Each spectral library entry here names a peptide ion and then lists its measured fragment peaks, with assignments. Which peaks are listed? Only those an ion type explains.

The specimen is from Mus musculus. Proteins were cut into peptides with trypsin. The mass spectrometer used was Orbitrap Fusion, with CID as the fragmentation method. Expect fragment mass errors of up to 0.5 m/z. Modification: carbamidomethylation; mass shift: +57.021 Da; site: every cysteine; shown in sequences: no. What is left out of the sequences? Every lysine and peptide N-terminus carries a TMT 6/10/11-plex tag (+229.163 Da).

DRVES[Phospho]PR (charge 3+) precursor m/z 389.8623
272.13 41 y2
341.26 3 y3-H3PO4
357.23 65 prec-H3PO4(3+)
363.39 6 y6-H3PO4(2+)
365.11 3 b4(2+)
384.05 4 prec-H2O(3+)
399.81 100 b5-H3PO4(2+)
Reliability: 0.99

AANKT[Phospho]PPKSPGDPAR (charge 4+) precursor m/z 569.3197
175.21 3 y1
343.18 35 y3
463.90 100 b5-H3PO4(2+)
545.15 36 prec-H3PO4(4+)
549.44 14 b9-NH3(3+) or b9-H2O(3+)
612.23 14 y6
613.19 2 y6+i
616.98 2 y10-H2O(2+)
625.77 31 y10(2+)
644.94 65 b12(3+)
700.84 3 b14(3+)
908.60 11 b11(2+)
Reliability: 0.90
Also possible: AANKTPPKS[Phospho]PGDPAR 0.05